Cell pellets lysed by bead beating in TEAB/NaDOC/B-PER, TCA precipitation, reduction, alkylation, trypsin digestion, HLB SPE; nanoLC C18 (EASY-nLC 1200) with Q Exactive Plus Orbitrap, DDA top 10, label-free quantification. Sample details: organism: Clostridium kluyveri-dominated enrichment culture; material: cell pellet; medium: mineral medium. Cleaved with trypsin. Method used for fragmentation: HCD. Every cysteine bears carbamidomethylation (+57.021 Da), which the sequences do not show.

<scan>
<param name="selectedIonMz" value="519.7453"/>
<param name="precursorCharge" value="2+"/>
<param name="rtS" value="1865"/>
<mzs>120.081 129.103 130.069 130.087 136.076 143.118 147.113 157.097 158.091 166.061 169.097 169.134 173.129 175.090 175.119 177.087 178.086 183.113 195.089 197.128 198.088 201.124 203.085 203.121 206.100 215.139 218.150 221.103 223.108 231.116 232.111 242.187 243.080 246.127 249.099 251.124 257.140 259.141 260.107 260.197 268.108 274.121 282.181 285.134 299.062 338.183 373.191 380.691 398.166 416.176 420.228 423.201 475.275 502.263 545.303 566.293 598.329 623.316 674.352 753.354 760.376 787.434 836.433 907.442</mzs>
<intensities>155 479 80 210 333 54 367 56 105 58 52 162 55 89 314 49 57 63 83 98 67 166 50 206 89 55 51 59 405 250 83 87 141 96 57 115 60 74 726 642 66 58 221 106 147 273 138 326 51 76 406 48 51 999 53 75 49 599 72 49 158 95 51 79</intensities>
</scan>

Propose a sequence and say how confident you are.
MFHGVEYR [confident]

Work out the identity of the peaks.
m/z 120.081: F immonium
m/z 136.076: Y immonium
m/z 158.091: y1-NH3
m/z 175.119: y1
m/z 251.124: a2
m/z 338.183: y2
m/z 380.691: y6++
m/z 398.166: b3-H2O
m/z 416.176: b3
m/z 423.201: int. HGVE
m/z 566.293: y4
m/z 623.316: y5
m/z 760.376: y6
m/z 907.442: y7

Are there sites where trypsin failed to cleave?
No missed cleavages.

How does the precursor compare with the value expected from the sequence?
The theoretical value, m/z 519.7449, yields a relative error of +0.7 ppm.